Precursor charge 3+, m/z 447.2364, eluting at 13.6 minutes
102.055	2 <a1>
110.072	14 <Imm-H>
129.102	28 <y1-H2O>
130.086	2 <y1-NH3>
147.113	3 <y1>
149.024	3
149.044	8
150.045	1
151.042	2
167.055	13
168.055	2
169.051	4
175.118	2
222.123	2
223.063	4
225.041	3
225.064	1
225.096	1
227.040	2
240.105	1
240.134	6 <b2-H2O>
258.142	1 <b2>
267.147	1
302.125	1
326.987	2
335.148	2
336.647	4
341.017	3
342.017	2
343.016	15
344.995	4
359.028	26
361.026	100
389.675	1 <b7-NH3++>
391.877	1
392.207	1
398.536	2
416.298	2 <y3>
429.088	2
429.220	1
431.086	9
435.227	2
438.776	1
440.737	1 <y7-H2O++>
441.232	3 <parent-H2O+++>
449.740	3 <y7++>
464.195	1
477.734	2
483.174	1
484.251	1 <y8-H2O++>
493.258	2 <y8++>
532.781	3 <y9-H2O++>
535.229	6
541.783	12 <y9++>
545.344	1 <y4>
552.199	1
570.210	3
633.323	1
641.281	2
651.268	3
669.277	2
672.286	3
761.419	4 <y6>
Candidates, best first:
- EKPSHSEEIRK (0.99)
Mods: none | Molecular formula: C56H94N18O20 | Calculated monoisotopic mass: 1338.6892 Da | Explained intensity: 26% | Cleavages seen: 7 of 10 | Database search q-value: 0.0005 | Protein match: Cell cycle progression protein 1 (Ccpg1, Q640L3) | Organism: Mus musculus

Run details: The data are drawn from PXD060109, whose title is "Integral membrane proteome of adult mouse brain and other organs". Material from Mus musculus was analysed. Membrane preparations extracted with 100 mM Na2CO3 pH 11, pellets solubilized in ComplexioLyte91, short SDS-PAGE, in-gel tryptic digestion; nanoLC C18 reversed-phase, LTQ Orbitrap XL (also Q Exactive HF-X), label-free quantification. Conditions of this sample: genotype: wild type; material: lung; extract: integral membrane fraction (carbonate-extracted); time: adult. The peptides result from digestion with trypsin.